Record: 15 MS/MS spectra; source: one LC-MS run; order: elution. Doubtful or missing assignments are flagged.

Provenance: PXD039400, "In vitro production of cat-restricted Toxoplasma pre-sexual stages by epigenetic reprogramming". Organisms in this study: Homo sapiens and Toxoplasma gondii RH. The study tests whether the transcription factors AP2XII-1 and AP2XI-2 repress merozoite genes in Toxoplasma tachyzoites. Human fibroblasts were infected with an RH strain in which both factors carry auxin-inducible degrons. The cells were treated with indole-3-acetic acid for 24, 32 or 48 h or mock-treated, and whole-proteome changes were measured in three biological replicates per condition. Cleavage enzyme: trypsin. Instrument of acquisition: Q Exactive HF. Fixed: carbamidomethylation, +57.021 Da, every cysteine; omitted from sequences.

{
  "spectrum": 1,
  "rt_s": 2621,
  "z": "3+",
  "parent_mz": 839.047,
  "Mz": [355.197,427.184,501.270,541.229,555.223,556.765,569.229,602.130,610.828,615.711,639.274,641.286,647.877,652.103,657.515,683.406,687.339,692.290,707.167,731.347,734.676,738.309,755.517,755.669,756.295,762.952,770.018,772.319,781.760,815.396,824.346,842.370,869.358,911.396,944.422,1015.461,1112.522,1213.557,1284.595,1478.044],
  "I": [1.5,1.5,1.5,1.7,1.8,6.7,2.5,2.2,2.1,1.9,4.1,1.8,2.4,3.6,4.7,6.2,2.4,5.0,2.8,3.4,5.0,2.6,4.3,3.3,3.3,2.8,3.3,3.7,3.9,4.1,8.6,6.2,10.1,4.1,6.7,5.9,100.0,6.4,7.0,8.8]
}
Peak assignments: {"y4+": 501.27, "y7+": 815.40, "y8+": 944.42, "y9+": 1015.46, "y10+": 1112.52, "y10++": 556.77, "y11+": 1213.56, "y12+": 1284.60, "b8+": 842.37, "y3-H2O+": 355.20, "b5-NH3+": 569.23, "b6-H2O+": 639.27, "b8-H2O+": 824.35, "b9-H2O+": 911.40, "int(PAEE)": 427.18, "int(PAEEN)": 541.23}
Possible peptides:
1. QAEEQANASQSSATPAEENAQEPK (90%)

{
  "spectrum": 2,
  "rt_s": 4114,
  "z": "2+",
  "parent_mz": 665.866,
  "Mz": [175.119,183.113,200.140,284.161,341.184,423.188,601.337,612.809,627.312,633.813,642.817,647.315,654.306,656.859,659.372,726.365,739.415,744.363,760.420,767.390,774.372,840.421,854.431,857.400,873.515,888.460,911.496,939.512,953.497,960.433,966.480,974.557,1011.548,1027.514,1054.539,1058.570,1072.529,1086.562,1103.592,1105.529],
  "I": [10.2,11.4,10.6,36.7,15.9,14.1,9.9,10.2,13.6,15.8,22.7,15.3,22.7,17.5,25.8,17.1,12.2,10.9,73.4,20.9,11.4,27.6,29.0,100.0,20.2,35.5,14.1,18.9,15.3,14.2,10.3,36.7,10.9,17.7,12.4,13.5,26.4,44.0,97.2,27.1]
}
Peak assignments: {"y7+": 659.37, "y8+": 760.42, "y9+": 873.52, "y10+": 974.56, "y11+": 1103.59, "y11-NH3+": 1086.56, "b7-NH3+": 726.37, "b8-H2O+": 854.43, "b9-H2O+": 953.50, "a2+": 200.14, "parent-H2O++": 656.86}
Possible peptides:
1. QVETLTAEVAAAK (90%)

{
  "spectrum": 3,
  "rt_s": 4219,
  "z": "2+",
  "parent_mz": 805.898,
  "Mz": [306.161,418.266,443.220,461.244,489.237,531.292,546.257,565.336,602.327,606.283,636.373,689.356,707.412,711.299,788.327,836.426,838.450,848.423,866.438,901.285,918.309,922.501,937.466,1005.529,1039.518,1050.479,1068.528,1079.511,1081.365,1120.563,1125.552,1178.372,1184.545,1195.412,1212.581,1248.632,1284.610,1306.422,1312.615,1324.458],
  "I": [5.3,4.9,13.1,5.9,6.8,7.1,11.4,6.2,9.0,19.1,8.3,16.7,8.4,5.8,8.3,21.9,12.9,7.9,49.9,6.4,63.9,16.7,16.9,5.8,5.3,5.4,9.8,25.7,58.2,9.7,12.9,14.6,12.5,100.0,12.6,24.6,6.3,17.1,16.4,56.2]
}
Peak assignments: {"y4+": 418.27, "y5+": 565.34, "y6+": 636.37, "y7+": 707.41, "y9+": 922.50, "y13+": 1312.62, "y11-CH4SO+": 1120.56}
Possible peptides:
1. QAVGADM(ox)NTAAFSLAK (90%)

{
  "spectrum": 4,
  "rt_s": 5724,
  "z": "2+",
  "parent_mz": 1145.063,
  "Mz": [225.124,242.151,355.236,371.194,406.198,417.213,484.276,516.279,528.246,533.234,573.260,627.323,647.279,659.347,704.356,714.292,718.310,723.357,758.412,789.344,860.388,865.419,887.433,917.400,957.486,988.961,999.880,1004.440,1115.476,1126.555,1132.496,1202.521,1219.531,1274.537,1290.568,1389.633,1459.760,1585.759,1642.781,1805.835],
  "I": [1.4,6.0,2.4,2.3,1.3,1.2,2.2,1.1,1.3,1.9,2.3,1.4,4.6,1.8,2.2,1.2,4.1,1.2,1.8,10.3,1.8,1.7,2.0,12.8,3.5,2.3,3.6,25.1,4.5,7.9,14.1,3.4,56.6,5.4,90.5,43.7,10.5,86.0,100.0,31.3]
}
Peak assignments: {"y4+": 533.23, "y5+": 647.28, "y6+": 718.31, "y7+": 789.34, "y8+": 860.39, "y9+": 917.40, "y10+": 1004.44, "y11+": 1132.50, "y12+": 1219.53, "y13+": 1290.57, "y14+": 1389.63, "y16+": 1585.76, "y17+": 1642.78, "y18+": 1805.84, "b2+": 242.15, "b3+": 355.24, "b4+": 484.28, "b6+": 704.36, "y11-NH3+": 1115.48, "y12-NH3+": 1202.52, "b2-NH3+": 225.12, "int(QLE)": 371.19, "int(LEY)": 406.20, "int(YGPV)": 417.21}
Possible peptides:
1. IQLEYGPVVASQSGAAANNEDR (99%)

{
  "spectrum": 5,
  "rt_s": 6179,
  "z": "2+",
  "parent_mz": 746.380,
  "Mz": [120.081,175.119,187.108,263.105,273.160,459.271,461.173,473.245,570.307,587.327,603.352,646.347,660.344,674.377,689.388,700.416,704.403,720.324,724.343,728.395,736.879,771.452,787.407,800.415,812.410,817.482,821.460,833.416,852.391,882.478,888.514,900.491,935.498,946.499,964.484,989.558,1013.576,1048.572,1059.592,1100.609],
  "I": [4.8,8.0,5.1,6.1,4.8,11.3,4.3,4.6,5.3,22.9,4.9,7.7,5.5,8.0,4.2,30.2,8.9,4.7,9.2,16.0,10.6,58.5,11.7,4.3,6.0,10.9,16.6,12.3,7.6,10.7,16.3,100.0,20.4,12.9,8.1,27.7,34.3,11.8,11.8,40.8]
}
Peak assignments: {"y1+": 175.12, "y5+": 459.27, "y6+": 587.33, "y7+": 700.42, "y8+": 771.45, "y9+": 900.49, "y10+": 1013.58, "y11+": 1100.61, "b2+": 263.11, "y9-H2O+": 882.48, "b4-H2O+": 461.17, "immonium F": 120.08}
Possible peptides:
1. FDESLEALQGGVAR (99%)

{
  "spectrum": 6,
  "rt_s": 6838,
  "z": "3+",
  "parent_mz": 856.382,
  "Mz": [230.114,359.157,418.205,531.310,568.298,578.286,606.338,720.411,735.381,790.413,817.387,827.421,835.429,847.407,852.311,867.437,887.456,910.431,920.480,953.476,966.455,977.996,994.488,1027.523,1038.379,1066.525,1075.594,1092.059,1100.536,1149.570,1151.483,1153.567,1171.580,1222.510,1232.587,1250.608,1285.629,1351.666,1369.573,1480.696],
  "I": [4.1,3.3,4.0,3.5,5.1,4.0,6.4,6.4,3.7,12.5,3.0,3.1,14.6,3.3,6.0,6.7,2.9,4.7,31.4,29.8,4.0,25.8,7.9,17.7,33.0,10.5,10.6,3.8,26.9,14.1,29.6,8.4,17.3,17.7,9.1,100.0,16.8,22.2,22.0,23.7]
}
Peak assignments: {"y4+": 531.31, "y6+": 790.41, "y7+": 953.48, "y8+": 1100.54, "y9+": 1171.58, "y10+": 1285.63, "y16++": 966.46}
Possible peptides:
1. SSTCAELTTDDTNAFYCVRPMK (90%)

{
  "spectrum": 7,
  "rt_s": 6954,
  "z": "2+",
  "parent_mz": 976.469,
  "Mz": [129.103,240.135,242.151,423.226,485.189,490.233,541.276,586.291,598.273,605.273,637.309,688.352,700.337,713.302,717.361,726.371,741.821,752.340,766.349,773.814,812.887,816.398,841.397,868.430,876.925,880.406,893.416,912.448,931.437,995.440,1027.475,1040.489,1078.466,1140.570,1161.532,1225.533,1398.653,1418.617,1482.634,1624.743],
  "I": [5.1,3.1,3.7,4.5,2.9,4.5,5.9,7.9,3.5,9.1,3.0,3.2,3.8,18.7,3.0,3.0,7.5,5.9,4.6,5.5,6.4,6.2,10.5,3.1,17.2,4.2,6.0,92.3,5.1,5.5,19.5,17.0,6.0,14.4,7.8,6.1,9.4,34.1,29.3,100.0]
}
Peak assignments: {"y3+": 423.23, "y4+": 586.29, "y7+": 912.45, "y8+": 1027.48, "y9+": 1140.57, "y11+": 1398.65, "y13+": 1624.74, "y13++": 812.89, "y14++": 876.93, "b9+": 1040.49, "y1-H2O+": 129.10, "int(PEEE)": 485.19, "int(PTQY)": 490.23, "int(PEEEL)": 598.27, "int(PEEELD)": 713.30, "int(PTQYFE)": 766.35}
Possible peptides:
1. AQKPEEELDPTQYFEK (99%)
Likely interfering peptide: AVAYPCFM(ox)DQFPADM(ox)R (2+, m/z 975.91): b3+ 242.15, y5+ 605.27, y6+ 752.34, y7+ 880.41

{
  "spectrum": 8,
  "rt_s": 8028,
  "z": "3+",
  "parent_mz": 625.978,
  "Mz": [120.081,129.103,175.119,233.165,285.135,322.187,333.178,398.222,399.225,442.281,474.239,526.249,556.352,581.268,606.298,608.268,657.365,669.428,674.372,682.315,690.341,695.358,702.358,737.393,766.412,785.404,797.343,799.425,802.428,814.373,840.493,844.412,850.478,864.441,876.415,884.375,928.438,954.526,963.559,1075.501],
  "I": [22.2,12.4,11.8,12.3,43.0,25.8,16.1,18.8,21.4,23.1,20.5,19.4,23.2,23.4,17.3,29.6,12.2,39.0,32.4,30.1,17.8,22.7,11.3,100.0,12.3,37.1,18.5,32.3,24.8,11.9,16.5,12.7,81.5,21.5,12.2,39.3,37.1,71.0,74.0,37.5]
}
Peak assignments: {"b4+": 474.24, "b7+": 844.41, "y8-H2O+": 814.37, "b8-NH3+": 928.44}
Possible peptides:
1. TMQLLQETVQGNGETQV (60%)
2. none of these (40%)

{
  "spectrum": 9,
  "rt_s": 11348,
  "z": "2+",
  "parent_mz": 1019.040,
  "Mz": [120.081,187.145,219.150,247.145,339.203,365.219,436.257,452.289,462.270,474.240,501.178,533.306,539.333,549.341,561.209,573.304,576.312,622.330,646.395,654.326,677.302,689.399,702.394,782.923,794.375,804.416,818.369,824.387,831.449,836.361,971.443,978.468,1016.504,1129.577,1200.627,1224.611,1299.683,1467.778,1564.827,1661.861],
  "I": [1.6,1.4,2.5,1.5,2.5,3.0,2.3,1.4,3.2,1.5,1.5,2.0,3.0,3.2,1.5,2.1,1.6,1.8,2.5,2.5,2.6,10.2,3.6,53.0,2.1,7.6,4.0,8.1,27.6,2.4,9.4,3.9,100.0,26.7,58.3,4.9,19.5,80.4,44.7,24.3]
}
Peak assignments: {"y6+": 576.31, "y7+": 689.40, "y8+": 804.42, "y10+": 1016.50, "y11+": 1129.58, "y12+": 1200.63, "y13+": 1299.68, "y15+": 1467.78, "y16+": 1564.83, "y16++": 782.92, "y17+": 1661.86, "y17++": 831.45, "b2+": 247.15, "a2+": 219.15, "int(PAVA)": 339.20, "int(PPAV)": 365.22, "int(PPAVA)": 436.26, "int(PAVAL)": 452.29, "int(PPPAV)": 462.27, "int(PPPAVA)": 533.31, "int(PPAVAL)": 549.34, "immonium F": 120.08}
Possible peptides:
1. FVEPPPAVALPDDLSGGSLR (99%)

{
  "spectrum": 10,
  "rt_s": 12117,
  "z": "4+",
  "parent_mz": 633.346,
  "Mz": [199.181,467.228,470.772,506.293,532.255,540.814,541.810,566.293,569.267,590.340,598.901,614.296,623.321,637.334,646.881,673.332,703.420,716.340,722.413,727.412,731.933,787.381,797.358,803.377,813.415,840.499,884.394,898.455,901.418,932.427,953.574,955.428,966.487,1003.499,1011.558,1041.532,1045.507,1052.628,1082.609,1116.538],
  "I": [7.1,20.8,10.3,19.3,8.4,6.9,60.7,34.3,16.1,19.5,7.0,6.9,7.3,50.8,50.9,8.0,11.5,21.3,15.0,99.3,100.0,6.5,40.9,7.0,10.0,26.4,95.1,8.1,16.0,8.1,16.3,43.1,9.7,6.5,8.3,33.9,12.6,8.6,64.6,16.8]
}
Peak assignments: {"y3+": 467.23, "y4+": 566.29, "y5+": 637.33, "y6+": 797.36, "y7+": 884.39, "y8+": 955.43, "b9++": 470.77, "b10+": 1011.56, "b10++": 506.29, "b11+": 1082.61, "b11++": 541.81, "b12++": 590.34, "b13++": 646.88, "b14++": 703.42, "b15++": 731.93}
Possible peptides:
1. LAAVHTPLHAAPLLGLASCAVYER (99%)
Likely interfering peptide: LAGSLLTQALESHAEGFR (3+, m/z 634.01): y7+ 803.38, y8+ 932.43, y9+ 1045.51, y10+ 1116.54

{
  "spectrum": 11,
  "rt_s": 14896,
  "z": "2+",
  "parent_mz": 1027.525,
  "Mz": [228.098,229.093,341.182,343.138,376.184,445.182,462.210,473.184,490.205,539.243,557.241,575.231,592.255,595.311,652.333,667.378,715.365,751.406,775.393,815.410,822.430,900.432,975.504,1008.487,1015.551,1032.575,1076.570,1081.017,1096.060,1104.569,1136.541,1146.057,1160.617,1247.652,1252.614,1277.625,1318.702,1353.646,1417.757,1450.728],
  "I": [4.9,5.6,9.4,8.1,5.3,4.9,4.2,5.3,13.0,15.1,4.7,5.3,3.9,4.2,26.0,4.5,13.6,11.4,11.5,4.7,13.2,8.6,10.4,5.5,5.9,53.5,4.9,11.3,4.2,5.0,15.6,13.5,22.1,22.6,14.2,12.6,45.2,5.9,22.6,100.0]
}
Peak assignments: {"y3+": 376.18, "y4+": 539.24, "y5+": 652.33, "y6+": 751.41, "y7+": 822.43, "y9+": 1032.58, "y11+": 1160.62, "y12+": 1247.65, "y13+": 1318.70, "y14+": 1417.76, "b2+": 229.09, "b3+": 343.14, "b4+": 490.21, "y9-NH3+": 1015.55, "b4-NH3+": 473.18, "a4+": 462.21}
Possible peptides:
1. NNNFFVASGAPLAVLYNDK (99%)

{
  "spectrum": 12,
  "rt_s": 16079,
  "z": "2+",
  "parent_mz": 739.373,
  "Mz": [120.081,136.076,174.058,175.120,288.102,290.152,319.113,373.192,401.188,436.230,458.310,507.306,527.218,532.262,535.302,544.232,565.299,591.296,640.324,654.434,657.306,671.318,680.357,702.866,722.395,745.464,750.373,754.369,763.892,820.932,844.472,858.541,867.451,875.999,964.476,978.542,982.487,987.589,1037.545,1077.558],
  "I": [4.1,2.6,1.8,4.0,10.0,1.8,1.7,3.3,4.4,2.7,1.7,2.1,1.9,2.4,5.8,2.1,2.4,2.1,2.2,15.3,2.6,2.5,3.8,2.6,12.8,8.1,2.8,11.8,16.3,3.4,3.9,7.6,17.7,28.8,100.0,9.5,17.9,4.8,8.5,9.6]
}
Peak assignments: {"y1+": 175.12, "y8+": 964.48, "y9+": 1077.56, "b1+": 174.06, "b2+": 288.10, "b3+": 401.19, "a3+": 373.19, "immonium F": 120.08}
Possible peptides:
1. (ac)-MNLLPSSIEEFR (90%)

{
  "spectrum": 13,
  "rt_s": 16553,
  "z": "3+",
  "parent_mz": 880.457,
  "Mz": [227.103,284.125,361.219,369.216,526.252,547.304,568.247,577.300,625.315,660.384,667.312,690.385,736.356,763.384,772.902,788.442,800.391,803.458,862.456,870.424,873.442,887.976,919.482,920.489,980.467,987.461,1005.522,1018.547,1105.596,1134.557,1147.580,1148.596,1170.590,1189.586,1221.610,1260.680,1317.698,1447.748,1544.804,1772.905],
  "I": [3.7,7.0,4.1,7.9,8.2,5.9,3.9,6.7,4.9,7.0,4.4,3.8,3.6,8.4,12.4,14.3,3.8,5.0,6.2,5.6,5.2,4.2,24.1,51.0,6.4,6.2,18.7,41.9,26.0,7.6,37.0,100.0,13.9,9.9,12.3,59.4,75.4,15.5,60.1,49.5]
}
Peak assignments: {"y5+": 577.30, "y6+": 690.39, "y7+": 803.46, "y9+": 1005.52, "y10+": 1134.56, "y11+": 1221.61, "y16+": 1772.91, "y22++": 1170.59}
Possible peptides:
1. ISVGSGQTHPPPFLSESDLLGLMEK (90%)
Likely interfering peptide: TLPEGIEVMQLWSVR (2+, m/z 879.47): y3+ 361.22, y5+ 660.38, y6+ 788.44, y7+ 919.48, y8+ 1018.55, y10+ 1260.68, y11+ 1317.70

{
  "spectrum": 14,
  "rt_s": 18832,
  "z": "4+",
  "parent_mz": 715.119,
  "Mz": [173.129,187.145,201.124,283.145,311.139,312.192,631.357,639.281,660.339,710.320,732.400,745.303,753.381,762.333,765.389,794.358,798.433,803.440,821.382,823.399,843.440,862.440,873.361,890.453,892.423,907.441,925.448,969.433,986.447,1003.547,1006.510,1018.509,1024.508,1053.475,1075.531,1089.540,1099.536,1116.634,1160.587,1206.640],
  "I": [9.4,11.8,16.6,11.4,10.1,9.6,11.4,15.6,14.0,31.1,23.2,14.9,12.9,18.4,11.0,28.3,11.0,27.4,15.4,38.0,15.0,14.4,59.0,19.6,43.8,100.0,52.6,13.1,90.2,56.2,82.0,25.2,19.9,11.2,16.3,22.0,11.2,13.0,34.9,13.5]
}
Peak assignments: {"y7+": 890.45, "y8+": 1018.51, "y9+": 1089.54, "y10+": 1160.59, "b7+": 745.30, "b8+": 873.36, "b9+": 986.45, "b10+": 1099.54, "b3-H2O+": 283.15, "b9-NH3+": 969.43}
Possible peptides:
1. KGDEGEEQLLVDLTGLAAQHCFSVLK (90%)

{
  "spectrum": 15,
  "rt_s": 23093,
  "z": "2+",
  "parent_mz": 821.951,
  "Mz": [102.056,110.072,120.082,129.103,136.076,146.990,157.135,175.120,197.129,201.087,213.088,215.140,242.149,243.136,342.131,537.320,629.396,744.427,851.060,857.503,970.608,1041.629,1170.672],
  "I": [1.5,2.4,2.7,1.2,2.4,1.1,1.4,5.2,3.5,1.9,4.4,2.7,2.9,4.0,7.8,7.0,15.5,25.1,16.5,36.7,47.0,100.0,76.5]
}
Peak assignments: {"y1+": 175.12, "y5+": 629.40, "y6+": 744.43, "y7+": 857.50, "y8+": 970.61, "y9+": 1041.63, "y10+": 1170.67, "b2-H2O+": 213.09, "b3-H2O+": 342.13, "a1+": 102.06, "int(EA)": 201.09}
Possible peptides:
1. ETELEALLDIVLER (99%)